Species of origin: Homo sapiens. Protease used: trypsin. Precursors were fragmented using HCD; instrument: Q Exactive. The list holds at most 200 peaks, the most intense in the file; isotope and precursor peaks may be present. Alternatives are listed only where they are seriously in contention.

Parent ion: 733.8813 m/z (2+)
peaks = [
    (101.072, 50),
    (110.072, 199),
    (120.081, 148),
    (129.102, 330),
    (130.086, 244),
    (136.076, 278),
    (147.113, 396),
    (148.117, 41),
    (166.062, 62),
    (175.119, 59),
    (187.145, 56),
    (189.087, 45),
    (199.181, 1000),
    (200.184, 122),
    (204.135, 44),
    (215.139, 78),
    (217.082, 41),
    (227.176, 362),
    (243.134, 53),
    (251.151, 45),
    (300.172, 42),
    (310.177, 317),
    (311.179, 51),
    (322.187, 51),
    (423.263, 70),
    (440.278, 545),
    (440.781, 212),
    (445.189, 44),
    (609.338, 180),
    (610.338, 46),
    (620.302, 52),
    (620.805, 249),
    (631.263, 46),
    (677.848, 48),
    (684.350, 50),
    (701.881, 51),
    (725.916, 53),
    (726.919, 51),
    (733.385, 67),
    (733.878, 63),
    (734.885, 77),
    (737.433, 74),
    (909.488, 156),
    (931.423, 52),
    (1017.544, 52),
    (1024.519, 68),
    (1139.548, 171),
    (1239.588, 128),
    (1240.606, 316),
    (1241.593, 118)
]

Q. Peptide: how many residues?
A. Residue count: 12.

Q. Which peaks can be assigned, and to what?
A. 147.11 = y1 +K | 310.18 = y2 +Y | 423.26 = y3 +L | 609.34 = y4 +W | 737.43 = y5 +K | 909.49 = y7 +GN(+0.98) | 1024.52 = y8 +D | 1139.55 = y9 +D | 1240.61 = y10 +T | 620.81 = y10 2+ | 227.18 = b2 +LL | 129.10 = y1-H2O | 130.09 = y1-NH3 | 199.18 = a2 | 187.15 = int LT-CO | 189.09 = int TD-CO | 215.14 = int LT | 217.08 = int TD | 300.17 = int WL | 136.08 = immonium Y | 148.12 = y1 13C | 200.18 = a2 13C | 311.18 = y2 13C | 610.34 = y4 13C

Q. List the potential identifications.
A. {"LLTDDGN(+0.98)KWLYK": "probable, 95%"}